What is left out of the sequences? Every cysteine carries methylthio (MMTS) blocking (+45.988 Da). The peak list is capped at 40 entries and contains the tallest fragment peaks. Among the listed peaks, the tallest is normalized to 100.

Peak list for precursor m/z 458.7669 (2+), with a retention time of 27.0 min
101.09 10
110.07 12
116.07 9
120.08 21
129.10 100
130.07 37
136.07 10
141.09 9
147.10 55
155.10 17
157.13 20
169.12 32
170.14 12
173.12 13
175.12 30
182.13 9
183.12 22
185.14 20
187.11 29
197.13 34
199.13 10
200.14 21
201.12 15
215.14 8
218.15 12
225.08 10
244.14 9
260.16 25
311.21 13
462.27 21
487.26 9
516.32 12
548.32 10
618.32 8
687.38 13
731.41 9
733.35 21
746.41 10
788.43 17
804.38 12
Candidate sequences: {"KGPATPFAK": "probable, 90%"}
Mods: none | Mass error: +1.6 ppm | Cleavages seen: 4 of 8 | Residues whose order the peaks leave open: P3-T5, P6-F7, A8-K9
Fragment ions:
101.09 10 none
110.07 12 none
116.07 9 none
120.08 21 F immonium
129.10 100 y1-H2O+
130.07 37 none
136.07 10 none
141.09 9 none
147.10 55 none
155.10 17 none
157.13 20 none
169.12 32 none
170.14 12 none
173.12 13 none
175.12 30 none
182.13 9 none
183.12 22 none
185.14 20 none
187.11 29 none
197.13 34 none
199.13 10 none
200.14 21 y2-H2O+
201.12 15 y2-NH3+
215.14 8 none
218.15 12 y2+
225.08 10 none
244.14 9 none
260.16 25 none
311.21 13 none
462.27 21 y4+
487.26 9 none
516.32 12 none
548.32 10 none
618.32 8 none
687.38 13 none
731.41 9 y7+
733.35 21 none
746.41 10 none
788.43 17 y8+
804.38 12 none

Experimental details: The sample is from Solanum tuberosum. The peptides come from proteins digested with trypsin. Instrument = Q Exactive.